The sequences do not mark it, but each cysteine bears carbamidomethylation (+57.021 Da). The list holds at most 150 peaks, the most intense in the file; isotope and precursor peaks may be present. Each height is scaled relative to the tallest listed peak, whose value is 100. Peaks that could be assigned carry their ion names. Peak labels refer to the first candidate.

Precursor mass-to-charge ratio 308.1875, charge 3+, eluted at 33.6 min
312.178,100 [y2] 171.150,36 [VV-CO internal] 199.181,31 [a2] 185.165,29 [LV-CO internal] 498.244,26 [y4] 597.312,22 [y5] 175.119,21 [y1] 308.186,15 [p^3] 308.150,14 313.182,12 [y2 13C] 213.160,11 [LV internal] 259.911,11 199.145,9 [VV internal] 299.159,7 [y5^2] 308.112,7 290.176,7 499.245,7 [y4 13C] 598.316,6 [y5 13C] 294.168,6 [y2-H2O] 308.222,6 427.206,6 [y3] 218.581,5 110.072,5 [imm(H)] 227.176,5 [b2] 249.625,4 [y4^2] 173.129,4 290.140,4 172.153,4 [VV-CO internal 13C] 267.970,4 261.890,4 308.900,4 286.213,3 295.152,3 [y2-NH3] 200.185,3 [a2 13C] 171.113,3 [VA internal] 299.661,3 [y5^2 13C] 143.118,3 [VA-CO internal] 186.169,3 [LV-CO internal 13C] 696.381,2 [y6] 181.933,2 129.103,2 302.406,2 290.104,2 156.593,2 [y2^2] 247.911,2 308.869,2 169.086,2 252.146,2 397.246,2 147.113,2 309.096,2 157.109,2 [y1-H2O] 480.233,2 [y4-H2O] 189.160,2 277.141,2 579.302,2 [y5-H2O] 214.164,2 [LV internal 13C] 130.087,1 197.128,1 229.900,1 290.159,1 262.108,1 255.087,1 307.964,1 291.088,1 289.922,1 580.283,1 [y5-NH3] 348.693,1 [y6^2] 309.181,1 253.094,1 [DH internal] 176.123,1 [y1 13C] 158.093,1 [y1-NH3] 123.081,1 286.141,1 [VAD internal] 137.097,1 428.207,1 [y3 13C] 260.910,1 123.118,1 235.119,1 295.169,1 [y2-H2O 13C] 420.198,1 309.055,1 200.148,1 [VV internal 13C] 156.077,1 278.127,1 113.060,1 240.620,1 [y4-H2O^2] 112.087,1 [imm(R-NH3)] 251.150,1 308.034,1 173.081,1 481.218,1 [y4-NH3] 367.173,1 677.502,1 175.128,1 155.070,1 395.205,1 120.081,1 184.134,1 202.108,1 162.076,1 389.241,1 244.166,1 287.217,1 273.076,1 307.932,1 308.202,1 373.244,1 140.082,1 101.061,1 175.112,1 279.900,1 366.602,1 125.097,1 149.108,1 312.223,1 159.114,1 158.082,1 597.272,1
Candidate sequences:
  LLVVADHR (confident, 99%)
Monoisotopic mass: 921.5396 Da | Backbone bonds with an ion: 6 of 7 | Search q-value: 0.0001 | Protein's organism: Homo sapiens

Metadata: Sample: Homo sapiens. Digested with trypsin. Precursors were fragmented using HCD; instrument: Q Exactive.